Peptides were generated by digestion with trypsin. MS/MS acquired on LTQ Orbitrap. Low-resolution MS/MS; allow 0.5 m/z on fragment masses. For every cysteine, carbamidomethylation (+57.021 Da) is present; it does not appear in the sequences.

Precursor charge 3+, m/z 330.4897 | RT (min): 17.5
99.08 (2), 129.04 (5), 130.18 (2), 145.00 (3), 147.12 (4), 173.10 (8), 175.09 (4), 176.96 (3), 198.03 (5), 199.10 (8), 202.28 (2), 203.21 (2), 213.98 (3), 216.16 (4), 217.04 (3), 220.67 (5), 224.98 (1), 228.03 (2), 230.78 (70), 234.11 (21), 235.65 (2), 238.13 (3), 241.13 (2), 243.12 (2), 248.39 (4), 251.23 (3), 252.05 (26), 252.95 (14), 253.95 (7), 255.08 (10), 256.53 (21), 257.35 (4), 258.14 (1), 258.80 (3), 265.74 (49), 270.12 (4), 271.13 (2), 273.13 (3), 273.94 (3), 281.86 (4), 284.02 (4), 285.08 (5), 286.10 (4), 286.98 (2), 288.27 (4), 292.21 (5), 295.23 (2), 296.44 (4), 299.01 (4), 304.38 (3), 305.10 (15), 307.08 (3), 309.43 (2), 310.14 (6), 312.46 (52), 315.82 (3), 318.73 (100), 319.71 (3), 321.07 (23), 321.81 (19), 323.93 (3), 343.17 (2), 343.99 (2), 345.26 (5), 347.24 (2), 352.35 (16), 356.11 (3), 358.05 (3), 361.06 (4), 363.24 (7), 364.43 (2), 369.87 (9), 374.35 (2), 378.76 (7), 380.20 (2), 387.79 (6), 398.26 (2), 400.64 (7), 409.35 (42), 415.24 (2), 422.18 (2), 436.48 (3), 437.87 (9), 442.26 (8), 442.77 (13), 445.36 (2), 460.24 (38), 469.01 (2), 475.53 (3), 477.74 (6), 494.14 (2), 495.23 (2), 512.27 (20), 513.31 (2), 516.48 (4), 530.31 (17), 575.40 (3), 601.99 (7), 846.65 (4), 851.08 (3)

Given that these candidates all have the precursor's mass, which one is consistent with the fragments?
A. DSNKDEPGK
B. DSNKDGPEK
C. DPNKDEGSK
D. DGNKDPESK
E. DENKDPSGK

Result: D, DGNKDPESK. Number of matched b and y ions: 7 for A, 8 for B, 7 for C, 17 for D and 7 for E.

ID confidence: 99%
Identified fragments: 230.78 = y4++; 265.74 = b5++; 409.35 = y7++; 460.24 = y4; 234.11 = y2; 512.27 = b5-H2O; 530.31 = b5; 352.35 = y6++; 305.10 = b6-H2O++; 437.87 = y8++; 369.87 = b7-H2O++; 199.10 = b4-H2O++; 173.10 = b2; 363.24 = y3; 345.26 = y3-H2O; 216.16 = y2-H2O; 147.12 = y1; 270.12 = b3-NH3; 575.40 = y5; 415.24 = b4; 364.43 = y3 isotope; 513.31 = b5-H2O isotope